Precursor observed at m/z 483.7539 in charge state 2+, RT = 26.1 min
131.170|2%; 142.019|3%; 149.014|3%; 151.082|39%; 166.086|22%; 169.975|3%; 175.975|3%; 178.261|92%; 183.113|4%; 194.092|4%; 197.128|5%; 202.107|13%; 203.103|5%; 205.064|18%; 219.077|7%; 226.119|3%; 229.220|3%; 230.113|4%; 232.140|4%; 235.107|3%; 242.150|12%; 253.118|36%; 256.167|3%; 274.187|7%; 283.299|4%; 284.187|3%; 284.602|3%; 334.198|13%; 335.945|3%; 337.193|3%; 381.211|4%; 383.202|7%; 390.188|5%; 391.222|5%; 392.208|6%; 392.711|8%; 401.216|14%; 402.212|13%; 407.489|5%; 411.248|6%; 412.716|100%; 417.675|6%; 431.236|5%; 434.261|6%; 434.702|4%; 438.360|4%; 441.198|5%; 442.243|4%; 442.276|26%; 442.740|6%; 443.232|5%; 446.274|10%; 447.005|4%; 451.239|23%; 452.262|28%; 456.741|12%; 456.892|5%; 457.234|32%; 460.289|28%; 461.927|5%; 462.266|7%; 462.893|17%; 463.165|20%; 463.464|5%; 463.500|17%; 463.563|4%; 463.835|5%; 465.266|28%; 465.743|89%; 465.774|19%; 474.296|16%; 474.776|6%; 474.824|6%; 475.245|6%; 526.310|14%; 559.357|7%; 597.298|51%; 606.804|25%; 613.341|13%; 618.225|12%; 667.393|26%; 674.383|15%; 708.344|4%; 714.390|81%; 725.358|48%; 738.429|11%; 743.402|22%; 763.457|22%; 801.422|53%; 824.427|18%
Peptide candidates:
- AAVQRSTSF (prob. 0.99)
Modified residues: none
Calculated monoisotopic mass: 965.4930 Da
Error: +0.2 ppm
Precursor neutral mass: 965.493 Da
Order taken from the database: none
Peak identities: 166.09 y1; 235.11 y2-H2O; 242.15 b3; 253.12 y2; 392.21 b8-H2O^2; 401.22 b8^2; 412.72 y7^2; 441.20 y4; 475.25 prec-NH3^2; 526.31 b5; 597.30 y5; 613.34 b6; 714.39 b7; 725.36 y6; 801.42 b8; 824.43 y7

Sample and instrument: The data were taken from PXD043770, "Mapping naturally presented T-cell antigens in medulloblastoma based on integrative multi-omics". In terms of species, the sample is from Homo sapiens. Protease digestion: not performed. Which instrument and fragmentation? Orbitrap Fusion Lumos and CID.